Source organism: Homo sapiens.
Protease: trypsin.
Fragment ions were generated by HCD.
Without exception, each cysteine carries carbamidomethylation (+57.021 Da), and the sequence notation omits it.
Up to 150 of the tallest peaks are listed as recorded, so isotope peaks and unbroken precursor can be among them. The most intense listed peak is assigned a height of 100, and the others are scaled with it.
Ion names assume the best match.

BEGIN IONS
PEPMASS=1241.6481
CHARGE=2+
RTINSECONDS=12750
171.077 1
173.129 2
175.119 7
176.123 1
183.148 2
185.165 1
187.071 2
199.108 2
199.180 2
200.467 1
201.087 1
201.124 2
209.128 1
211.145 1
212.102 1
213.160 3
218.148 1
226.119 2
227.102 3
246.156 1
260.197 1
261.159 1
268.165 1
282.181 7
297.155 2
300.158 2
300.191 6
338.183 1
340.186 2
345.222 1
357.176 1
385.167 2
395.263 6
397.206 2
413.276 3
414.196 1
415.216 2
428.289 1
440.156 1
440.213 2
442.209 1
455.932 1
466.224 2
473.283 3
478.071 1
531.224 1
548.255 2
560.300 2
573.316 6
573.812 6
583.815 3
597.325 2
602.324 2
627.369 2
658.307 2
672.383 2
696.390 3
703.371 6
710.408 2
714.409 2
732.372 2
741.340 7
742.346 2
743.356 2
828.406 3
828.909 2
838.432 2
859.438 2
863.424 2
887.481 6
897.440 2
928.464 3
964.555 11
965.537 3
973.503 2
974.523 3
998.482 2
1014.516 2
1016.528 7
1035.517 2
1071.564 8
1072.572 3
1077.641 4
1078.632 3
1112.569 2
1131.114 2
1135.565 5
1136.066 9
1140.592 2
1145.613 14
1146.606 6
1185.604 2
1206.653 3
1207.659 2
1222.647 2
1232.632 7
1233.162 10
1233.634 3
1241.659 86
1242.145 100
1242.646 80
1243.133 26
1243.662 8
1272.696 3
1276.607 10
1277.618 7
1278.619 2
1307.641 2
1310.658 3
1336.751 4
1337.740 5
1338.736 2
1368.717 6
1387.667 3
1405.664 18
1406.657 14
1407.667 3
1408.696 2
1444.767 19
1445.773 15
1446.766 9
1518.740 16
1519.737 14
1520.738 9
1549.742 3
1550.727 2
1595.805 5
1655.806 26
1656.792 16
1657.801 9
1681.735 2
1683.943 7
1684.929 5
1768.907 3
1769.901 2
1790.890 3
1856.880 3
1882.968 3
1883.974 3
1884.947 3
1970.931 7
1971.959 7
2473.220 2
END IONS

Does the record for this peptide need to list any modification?
Modifications to report: none.

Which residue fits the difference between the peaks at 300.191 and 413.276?
Taking the difference yields 113.085, in agreement with leucine or isoleucine (L/I), residue mass 113.084.

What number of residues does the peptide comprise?
Length: 22 residues.

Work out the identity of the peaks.
175.12 → y1 +R
246.16 → y2 +A
345.22 → y3 +V
473.28 → y4 +Q
602.32 → y5 +E
703.37 → y6 +T
887.48 → y8 +AL
1016.53 → y9 +E
1276.61 → y11 +ME
1405.66 → y12 +E
1518.74 → y13 +L
1655.81 → y14 +H
828.41 → y14²⁺
1768.91 → y15 +L
928.46 → y16²⁺ +S
1970.93 → y17 +D
1035.52 → y18²⁺ +V
1135.57 → y20²⁺ +SI
213.16 → b2 +LV
300.19 → b3 +S
413.28 → b4 +I
627.37 → b6 +VD
714.41 → b7 +S
964.56 → b9 +LH
1077.64 → b10 +L
1206.65 → b11 +E
1595.81 → b14 +MEE
1387.67 → y12-H2O
282.18 → b3-H2O
395.26 → b4-H2O
696.39 → b7-H2O
185.17 → a2
1232.63 → parent-H2O²⁺
173.13 → int SI-CO
201.09 → int EA
201.12 → int SI
338.18 → int SLH
357.18 → int EQV
415.22 → int SIVD
176.12 → y1 isotope
828.91 → y14²⁺ isotope
1136.07 → y20²⁺ isotope
1207.66 → b11 isotope
1277.62 → y11 isotope
1278.62 → y11 2nd isotope
1406.66 → y12 isotope
1407.67 → y12 2nd isotope
1519.74 → y13 isotope
1520.74 → y13 2nd isotope
1769.90 → y15 isotope

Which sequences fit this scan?
1. LVSIVDSLHLEMEEALTEQVAR: almost certain

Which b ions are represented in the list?
b2, b3, b4, b6, b7, b9, b10, b11 and b14.

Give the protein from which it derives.
Myb-binding protein 1A (MYBBP1A, Q9BQG0), residues 456 to 477.